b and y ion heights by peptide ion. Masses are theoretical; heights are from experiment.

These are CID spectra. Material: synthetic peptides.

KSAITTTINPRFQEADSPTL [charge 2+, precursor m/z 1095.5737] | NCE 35
330.2024  3% = y3
400.2554  5% = b4
417.2344  7% = y4
501.3031  3% = b5
514.2928  3% = b10++
532.2613  1% = y5
582.2882  1% = y10++
592.3433  1% = b11++
602.3508  4% = b6
603.2985  2% = y6
665.8775  1% = b12++
703.3985  6% = b7
732.3410  2% = y7
744.3781  1% = y13++
794.4281  5% = b14++
816.4825  21% = b8
829.9467  6% = b15++
845.4258  3% = y15++
860.3996  3% = y8
887.4601  100% = b16++
930.5255  46% = b9
930.9761  46% = b17++
952.4916  4% = y17++
979.5025  9% = b18++
988.0102  1% = y18++
1007.4680  11% = y9
1027.5782  2% = b10
1030.0264  47% = b19++
1031.5262  5% = y19++
1163.5691  7% = y10
1183.6793  11% = b11
1260.6219  71% = y11
1330.7478  7% = b12
1374.6648  65% = y12
1458.8064  10% = b13
1487.7489  23% = y13
1587.8489  9% = b14
1588.7965  23% = y14
1658.8860  4% = b15
1689.8442  14% = y15
1773.9130  23% = b16
1790.8920  21% = y16
1860.9451  8% = b17
1903.9760  3% = y17
1957.9978  1% = b18
1975.0131  2% = y18

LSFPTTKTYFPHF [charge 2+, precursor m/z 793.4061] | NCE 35
303.1452  13% = y2
348.1918  2% = b3
400.1979  36% = y3
406.1923  1% = y6++
445.2445  1% = b4
520.2766  1% = b9++
520.7636  1% = y8++
546.2922  3% = b5
547.2664  12% = y4
571.2875  6% = y9++
619.8138  100% = y10++
642.3372  3% = b11++
647.3399  5% = b6
693.3481  40% = y11++
710.8666  59% = b12++
736.8641  14% = y12++
775.4349  35% = b7
811.3774  15% = y6
876.4825  3% = b8
939.4723  11% = y7
1039.5459  13% = b9
1040.5200  10% = y8
1141.5676  8% = y9
1186.6143  64% = b10
1238.6205  36% = y10
1283.6670  5% = b11
1385.6888  1% = y11
1420.7260  1% = b12
1472.7208  1% = y12

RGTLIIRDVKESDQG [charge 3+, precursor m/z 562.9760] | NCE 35
204.0979  4% = y2
214.1299  2% = b2
271.1765  1% = b5++
315.1775  1% = b3
319.1248  1% = y3
327.7185  1% = b6++
332.1508  1% = y6++
405.7690  9% = b7++
406.1569  9% = y4
428.2616  8% = b4
439.1985  1% = y8++
463.2825  47% = b8++
512.8167  36% = b9++
517.2491  10% = y9++
535.1995  9% = y5
541.3456  15% = b5
576.8642  23% = b10++
630.3331  1% = y11++
641.3855  10% = b11++
654.4297  4% = b6
663.2944  3% = y6
684.9016  10% = b12++
686.8752  2% = y12++
737.3990  2% = y13++
742.4150  100% = b13++
762.3629  6% = y7
765.9097  3% = y14++
806.4443  2% = b14++
810.5308  1% = b7
877.3898  2% = y8
925.5578  1% = b8
1024.6262  1% = b9
1146.5750  1% = y10
1259.6591  1% = y11

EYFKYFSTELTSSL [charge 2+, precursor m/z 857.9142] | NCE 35
293.1132  4% = b2
306.1660  13% = y3
407.2137  25% = y4
440.1816  9% = b3
483.2238  1% = b7++
520.2977  28% = y5
568.2766  12% = b4
598.2689  3% = b9++
638.3270  1% = y11++
649.3403  41% = y6
654.8110  19% = b10++
705.3348  43% = b11++
711.8612  13% = y12++
731.3399  80% = b5
748.8508  10% = b12++
750.3880  35% = y7
792.3668  17% = b13++
837.4200  100% = y8
878.4083  92% = b6
965.4404  34% = b7
984.4884  30% = y9
1066.4880  43% = b8
1147.5518  26% = y10
1195.5306  41% = b9
1275.6467  14% = y11
1308.6146  72% = b10
1409.6624  52% = b11
1422.7151  12% = y12
1496.6943  15% = b12
1583.7264  1% = b13
1585.7784  1% = y13

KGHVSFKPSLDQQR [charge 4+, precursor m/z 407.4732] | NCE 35
141.4219  1% = b4+++
152.0924  1% = y2++
162.0949  1% = b3++
170.4325  1% = b5+++
175.1190  8% = y1
186.1237  1% = b2
211.6292  3% = b4++
216.1217  6% = y3++
255.1452  5% = b5++
262.1537  1% = b7+++
273.6352  19% = y4++
294.5046  2% = b8+++
303.1775  36% = y2
323.1826  22% = b3
323.5153  22% = b9+++
324.5138  5% = y8+++
328.6794  1% = b6++
330.1772  2% = y5++
361.2100  7% = b10+++
373.5366  1% = y9+++
373.6932  1% = y6++
422.2196  8% = y7++
422.2510  8% = b4
431.2361  75% = y3
435.5701  26% = y11+++
441.2532  2% = b8++
442.2385  8% = b12+++
481.2564  3% = y12+++
484.9247  3% = b13+++
486.2671  12% = y8++
500.2635  47% = y13+++
541.3113  9% = b10++
546.2631  48% = y4
559.8013  55% = y9++
598.8248  16% = b11++
603.3173  100% = y10++
652.8515  8% = y11++
656.3515  1% = b6
659.3471  3% = y5
662.8541  2% = b12++
746.3792  1% = y6
749.8917  1% = y13++
784.4464  1% = b7
843.4319  14% = y7
971.5269  1% = y8

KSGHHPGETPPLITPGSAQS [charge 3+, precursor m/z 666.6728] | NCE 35
216.1343  3% = b2
234.1084  4% = y2
273.1557  1% = b3
274.1404  1% = b5++
305.1456  1% = y3
351.1775  1% = b7++
392.1776  1% = y4
410.2146  2% = b4
415.6988  2% = b8++
449.1991  2% = y5
466.2227  6% = b9++
514.7490  5% = b10++
546.2518  31% = y6
547.2736  10% = b5
563.2755  6% = b11++
619.8174  10% = b12++
644.3263  11% = b6
647.2995  33% = y7
676.3595  53% = b13++
701.3478  1% = b7
726.8834  100% = b14++
760.3835  6% = y8
775.4097  5% = b15++
794.9019  3% = y16++
803.9205  6% = b16++
830.3904  4% = b8
847.4365  22% = b17++
863.4314  4% = y17++
873.4677  9% = y9
882.9550  30% = b18++
931.4380  5% = b9
935.4581  15% = y19++
946.9843  11% = b19++
970.5204  2% = y10
1028.4908  1% = b10
1067.5731  2% = y11
1125.5436  1% = b11
1168.6208  1% = y12
1297.6635  1% = y13
1451.7377  1% = y15

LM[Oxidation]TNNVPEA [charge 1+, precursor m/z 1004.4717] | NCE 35
316.1503  2% = y3
362.1744  1% = b3
415.2187  1% = y4
476.2173  1% = b4
529.2617  1% = y5
590.2603  9% = b5
643.3046  2% = y6
689.3287  100% = b6
744.3522  3% = y7
786.3815  1% = b7
891.3876  1% = y8
915.4241  6% = b8

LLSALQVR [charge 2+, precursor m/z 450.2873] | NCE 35
175.1190  2% = y1
227.1754  31% = b2
258.1686  1% = y4++
274.1874  5% = y2
293.6872  1% = y5++
314.2074  5% = b3
337.2032  2% = y6++
385.2445  3% = b4
393.7452  1% = y7++
402.2459  8% = y3
498.3286  5% = b5
515.3300  10% = y4
586.3671  7% = y5
626.3872  3% = b6
673.3992  100% = y6
725.4556  3% = b7
786.4832  1% = y7